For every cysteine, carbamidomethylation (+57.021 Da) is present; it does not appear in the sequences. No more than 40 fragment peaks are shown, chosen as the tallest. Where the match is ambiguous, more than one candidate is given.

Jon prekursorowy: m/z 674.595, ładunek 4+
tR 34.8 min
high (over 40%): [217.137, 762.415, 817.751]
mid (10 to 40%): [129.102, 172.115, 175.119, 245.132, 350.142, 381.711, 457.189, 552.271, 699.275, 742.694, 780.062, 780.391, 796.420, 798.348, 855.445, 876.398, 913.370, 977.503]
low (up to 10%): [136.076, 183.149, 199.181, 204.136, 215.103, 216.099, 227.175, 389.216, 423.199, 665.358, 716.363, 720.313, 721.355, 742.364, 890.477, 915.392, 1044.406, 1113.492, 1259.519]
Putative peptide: MLLIVM[+15.9949]VKPSKPSCYSEGPTQEGK [0.90]
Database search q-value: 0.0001
Measured neutral mass: 2694.351 Da
Explained peaks:
  217.137 a2
  817.751 y22^3+
  742.694 y20^3+ M+1
  245.132 b2
  780.391 y21^3+ M+1
  876.398 y16^2+
  855.445 y23^3+
  780.062 y21^3+
  129.102 y1-H2O
  742.364 y20^3+
  423.199 y8^2+
  716.363 y7
  720.313 y13^2+
  136.076 immonium Y
  204.136 y2

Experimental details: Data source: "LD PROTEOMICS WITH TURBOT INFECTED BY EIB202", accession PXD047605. The sample was sourced from Scophthalmus maximus. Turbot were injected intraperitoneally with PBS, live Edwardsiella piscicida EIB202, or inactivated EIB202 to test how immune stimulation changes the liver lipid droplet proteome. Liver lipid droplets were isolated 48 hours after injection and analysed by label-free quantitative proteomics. Experimental condition: material: liver lipid droplets; time: 48 hours post-injection; treatment: PBS injection (control). Digestion was done with trypsin. Instrument: Q Exactive HF (fragmentation by HCD).